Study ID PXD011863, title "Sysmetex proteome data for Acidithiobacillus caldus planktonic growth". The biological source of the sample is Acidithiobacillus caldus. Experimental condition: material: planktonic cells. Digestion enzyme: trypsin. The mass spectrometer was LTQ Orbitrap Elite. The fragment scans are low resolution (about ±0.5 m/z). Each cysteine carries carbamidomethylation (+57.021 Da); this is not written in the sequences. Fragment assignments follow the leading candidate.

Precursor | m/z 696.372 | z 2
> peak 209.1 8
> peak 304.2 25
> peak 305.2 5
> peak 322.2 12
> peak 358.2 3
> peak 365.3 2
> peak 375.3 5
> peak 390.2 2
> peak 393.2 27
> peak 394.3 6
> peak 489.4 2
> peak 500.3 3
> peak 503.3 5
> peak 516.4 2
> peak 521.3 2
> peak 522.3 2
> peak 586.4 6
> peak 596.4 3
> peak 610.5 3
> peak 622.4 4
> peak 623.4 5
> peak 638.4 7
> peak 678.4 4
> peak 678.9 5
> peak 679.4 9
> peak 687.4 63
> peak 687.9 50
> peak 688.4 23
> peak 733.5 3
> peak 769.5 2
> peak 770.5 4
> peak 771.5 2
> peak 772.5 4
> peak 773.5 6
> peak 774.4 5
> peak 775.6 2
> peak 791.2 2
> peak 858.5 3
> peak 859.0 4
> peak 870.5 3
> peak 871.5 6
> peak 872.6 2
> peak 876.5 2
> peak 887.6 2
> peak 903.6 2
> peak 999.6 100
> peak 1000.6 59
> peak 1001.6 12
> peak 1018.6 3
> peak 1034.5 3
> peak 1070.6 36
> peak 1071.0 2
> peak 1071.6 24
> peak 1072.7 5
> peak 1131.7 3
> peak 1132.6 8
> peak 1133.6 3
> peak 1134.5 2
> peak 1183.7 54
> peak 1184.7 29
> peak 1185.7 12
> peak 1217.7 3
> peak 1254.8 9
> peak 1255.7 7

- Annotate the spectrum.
  y4 at 516.4, y6 at 773.5, y8 at 999.6, y8^2+ at 500.3, y9 at 1070.6, y10 at 1183.7, y11 at 1254.8, b2 at 209.1, b3 at 322.2, b4 at 393.2, b8 at 876.5, b11 at 1217.7, b3-18 at 304.2, b4-18 at 375.3, b8-18 at 858.5, a4 at 365.3, precursor-18^2+ at 687.4, b4 isotope at 394.3, y8 isotope at 1000.6, y10 isotope at 1184.7, y11 isotope at 1255.7

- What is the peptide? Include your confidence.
  1. HALAPEAWELVR (almost certain)

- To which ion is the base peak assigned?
  m/z 999.6 = y8; the last 8 residues (PEAWELVR), charge 1+.

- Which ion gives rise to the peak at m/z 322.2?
  m/z 322.2: b3, the first 3 residues (HAL), charge 1+.